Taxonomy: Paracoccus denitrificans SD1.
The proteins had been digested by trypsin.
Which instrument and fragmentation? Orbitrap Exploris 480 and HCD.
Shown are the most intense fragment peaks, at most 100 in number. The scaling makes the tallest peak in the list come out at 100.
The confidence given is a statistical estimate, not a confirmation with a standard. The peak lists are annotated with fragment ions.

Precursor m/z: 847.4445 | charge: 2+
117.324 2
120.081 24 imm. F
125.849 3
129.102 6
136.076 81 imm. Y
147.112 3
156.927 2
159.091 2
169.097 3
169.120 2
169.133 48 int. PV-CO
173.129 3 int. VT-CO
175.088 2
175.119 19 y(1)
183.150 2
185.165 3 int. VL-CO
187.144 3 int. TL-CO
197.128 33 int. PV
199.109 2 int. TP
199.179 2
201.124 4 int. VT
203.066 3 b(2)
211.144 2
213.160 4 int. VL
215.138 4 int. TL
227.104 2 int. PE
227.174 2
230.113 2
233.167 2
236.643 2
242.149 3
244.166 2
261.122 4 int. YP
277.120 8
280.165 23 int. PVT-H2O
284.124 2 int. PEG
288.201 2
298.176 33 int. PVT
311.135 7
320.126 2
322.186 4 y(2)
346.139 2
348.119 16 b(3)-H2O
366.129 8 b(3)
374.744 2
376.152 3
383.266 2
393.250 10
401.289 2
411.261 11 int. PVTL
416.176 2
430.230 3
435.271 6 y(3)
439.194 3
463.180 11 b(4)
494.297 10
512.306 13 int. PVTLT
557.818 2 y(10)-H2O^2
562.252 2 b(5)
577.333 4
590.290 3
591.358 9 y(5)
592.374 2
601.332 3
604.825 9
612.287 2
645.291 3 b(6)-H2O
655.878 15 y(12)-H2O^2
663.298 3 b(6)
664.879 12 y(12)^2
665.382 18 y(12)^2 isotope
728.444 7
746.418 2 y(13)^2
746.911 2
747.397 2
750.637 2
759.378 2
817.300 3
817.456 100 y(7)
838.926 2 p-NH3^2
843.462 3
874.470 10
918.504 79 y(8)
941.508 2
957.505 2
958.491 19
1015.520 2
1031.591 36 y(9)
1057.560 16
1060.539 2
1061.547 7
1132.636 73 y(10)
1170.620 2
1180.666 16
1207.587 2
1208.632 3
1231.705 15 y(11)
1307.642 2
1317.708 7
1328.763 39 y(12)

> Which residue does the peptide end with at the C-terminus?
Arginine, R.

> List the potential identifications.
DSYPVTLTPEGVLFR
Confidence in the match: very high
Likely also present: EGAASPVLAAGNSVFLVNDQAQLIR/3 at m/z 847.45, with y(2) 288.201, y(3) 401.289, b(5) 416.176, y(6) 728.444, y(7) 843.462, y(8) 957.505